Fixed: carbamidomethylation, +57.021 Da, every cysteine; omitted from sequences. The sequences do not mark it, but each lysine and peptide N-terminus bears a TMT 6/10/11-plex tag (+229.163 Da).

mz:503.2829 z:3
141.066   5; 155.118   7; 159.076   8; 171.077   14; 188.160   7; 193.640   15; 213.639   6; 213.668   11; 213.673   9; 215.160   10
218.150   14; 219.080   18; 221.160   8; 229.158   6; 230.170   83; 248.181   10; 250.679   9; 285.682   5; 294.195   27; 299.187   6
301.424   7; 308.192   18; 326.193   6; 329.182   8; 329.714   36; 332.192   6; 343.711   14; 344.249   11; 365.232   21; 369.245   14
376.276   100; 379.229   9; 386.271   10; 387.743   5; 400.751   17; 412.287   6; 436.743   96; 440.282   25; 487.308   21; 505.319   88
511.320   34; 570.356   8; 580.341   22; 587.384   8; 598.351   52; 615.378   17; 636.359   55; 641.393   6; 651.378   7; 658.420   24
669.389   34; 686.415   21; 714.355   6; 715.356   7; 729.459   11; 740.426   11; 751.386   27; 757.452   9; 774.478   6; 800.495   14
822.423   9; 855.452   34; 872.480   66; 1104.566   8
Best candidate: RAASAADMEK
Probability: 99%
Molecular formula: C57[13C]8H112N16[15N]2O20S; Precursor error: +2.6 ppm; Backbone bonds with an ion: 8 of 9; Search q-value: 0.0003; Precursor neutral mass: 1506.827 Da; Order not fixed by the main ion series: A3-S4
What each peak is: int AS-H2O 141.066, int AS 159.076, b1^2 193.640, b2^2 229.158, tag ion 230.170, b4-H2O^2 299.187, b4^2 308.192, b5^2 343.711, y1 376.276, b6^2 379.229, b1 386.271, b7^2 436.743, b2-NH3 440.282, y2-H2O 487.308, y2 505.319, b3-NH3 511.320, a4 587.384, b4-NH3 598.351, b4 615.378, y3 636.359, a5 658.420, b5-NH3 669.389, b5 686.415, a6 729.459, b6-NH3 740.426, y4 751.386, b6 757.452, y5 822.423, b7-NH3 855.452, b7 872.480, y9-H2O 1104.566

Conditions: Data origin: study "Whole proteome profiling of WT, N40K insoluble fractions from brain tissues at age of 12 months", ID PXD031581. Organism(s): Mus musculus. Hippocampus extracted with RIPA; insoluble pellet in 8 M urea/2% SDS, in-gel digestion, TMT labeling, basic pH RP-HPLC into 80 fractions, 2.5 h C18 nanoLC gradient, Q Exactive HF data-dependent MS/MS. Sample conditions: run type: fraction series; material: hippocampus; time: 12 months of age; extract: RIPA-insoluble fraction (8 M urea, 2% SDS); tmt mix: wild type and N40K transgenic; fraction: 34. Proteolysis was carried out with trypsin. How were the spectra acquired? On Q Exactive HF, using HCD.